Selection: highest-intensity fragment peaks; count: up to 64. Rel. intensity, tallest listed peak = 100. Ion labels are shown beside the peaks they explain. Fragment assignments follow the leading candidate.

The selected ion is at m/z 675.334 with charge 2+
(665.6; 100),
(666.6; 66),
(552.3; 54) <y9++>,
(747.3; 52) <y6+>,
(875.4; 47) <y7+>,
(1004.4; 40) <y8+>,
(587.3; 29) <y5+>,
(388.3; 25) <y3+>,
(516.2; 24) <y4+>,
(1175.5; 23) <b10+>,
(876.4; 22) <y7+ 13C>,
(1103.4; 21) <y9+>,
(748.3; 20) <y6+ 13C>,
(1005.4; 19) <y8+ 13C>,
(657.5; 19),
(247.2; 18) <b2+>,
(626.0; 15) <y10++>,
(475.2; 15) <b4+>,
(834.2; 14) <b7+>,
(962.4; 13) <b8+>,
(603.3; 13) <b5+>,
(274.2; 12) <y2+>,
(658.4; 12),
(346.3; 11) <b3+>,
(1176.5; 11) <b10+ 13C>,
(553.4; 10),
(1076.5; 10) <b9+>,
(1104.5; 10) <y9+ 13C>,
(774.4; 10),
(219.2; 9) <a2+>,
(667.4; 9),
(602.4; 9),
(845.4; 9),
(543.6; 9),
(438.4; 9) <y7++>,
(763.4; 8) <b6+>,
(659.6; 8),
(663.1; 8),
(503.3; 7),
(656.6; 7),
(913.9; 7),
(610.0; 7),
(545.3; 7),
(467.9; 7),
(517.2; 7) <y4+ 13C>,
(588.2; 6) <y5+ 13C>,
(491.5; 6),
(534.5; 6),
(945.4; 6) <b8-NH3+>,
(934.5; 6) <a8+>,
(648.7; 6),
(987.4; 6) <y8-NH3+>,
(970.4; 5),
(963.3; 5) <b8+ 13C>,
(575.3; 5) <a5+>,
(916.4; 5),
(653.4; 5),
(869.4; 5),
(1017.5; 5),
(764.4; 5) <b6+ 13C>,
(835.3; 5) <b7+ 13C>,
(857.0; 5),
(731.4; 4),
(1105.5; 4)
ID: VFVEQC(+57.02)AQNVR
Estimated probability: 99%
Elemental formula: C57H92N18O18S | Calculated mass: 1348.6558 Da | Share of listed intensity explained: 62% | Bond coverage: 10 of 10 | Observed mass: 1348.653 Da | Order taken from the database: none

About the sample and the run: The origin of the sample is Magallana gigas. Conditions of this sample: material: gill mitochondria; extract: phosphoprotein-enriched mitochondrial proteins. enzyme=trypsin. Fragments were measured at unit resolution, so match them within 0.5 m/z.